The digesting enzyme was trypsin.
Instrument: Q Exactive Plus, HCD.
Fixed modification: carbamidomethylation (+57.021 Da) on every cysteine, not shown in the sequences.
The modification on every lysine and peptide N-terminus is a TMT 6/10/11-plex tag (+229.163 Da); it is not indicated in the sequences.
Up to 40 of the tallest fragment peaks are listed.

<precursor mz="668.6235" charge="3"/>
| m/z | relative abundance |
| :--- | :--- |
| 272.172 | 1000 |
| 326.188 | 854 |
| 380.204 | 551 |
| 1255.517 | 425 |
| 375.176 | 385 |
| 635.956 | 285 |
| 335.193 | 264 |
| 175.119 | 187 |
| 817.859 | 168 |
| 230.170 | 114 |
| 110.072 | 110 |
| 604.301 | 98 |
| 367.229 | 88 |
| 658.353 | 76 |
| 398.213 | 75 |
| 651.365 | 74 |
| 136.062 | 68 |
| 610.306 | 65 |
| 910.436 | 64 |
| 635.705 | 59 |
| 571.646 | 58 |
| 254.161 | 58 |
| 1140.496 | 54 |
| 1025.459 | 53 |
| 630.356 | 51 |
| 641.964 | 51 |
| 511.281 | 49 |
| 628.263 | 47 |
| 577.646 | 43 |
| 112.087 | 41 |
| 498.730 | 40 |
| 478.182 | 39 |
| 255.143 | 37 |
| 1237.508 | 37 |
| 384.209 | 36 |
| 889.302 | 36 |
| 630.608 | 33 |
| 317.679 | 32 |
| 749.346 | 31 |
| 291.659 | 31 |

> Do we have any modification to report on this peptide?
Yes. What should be reported: phosphorylation on S13.

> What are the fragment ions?
110.072: H immonium, 112.087: R-NH3 immonium, 175.119: y1, 230.170: tag ion, 254.161: y2-H2O, 255.143: y2-NH3, 272.172: y2, 326.188: y6-H3PO4^2, 367.229: b1, 375.176: y6^2, 398.213: b5^2, 478.182: y4-H2O, 498.730: y9-H3PO4^2, 511.281: b3, 628.263: b9^2, 630.356: a4, 651.365: y6-H3PO4, 658.353: b4, 749.346: y6, 817.859: b13-H3PO4^2, 910.436: b6, 1025.459: b7, 1140.496: b8, 1237.508: b9-H2O, 1255.517: b9

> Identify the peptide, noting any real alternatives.
HGSFHDDDDPRGS(ph)PR
How sure: 0.99
Close rivals: none

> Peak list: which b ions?
b1, b3, b4, b5, b6, b7, b8 and b9.

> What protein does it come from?
Msx2-interacting protein (Spen, Q62504), residues 1281 to 1295.

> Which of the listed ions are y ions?
y1, y2 and y6.

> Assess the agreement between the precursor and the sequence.
Calculation gives m/z 668.6235, hence an error of 0.0 ppm.